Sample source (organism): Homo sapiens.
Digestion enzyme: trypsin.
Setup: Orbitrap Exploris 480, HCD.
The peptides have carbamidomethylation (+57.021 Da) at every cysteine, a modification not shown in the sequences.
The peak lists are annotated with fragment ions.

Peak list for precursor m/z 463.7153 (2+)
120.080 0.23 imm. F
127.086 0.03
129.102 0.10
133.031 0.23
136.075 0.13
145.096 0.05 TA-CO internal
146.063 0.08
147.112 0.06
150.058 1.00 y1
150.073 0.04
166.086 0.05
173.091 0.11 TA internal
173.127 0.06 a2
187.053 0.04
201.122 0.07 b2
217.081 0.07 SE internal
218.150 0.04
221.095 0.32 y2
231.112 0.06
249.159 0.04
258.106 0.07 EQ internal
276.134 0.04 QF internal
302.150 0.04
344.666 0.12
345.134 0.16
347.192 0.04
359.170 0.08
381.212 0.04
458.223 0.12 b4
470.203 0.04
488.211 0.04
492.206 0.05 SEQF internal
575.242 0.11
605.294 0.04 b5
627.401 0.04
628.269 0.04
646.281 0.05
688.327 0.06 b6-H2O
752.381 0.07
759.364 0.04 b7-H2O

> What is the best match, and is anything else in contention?
ISEQFTAM [0.99]

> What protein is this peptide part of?
Tubulin beta-3 chain (TUBB3, Q13509), residues 381 to 388; the same sequence is also encoded elsewhere (other genes: 5).

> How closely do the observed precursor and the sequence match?
-5.9 ppm, based on a calculated m/z of 463.7180.

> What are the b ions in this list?
b2, b4 and b5.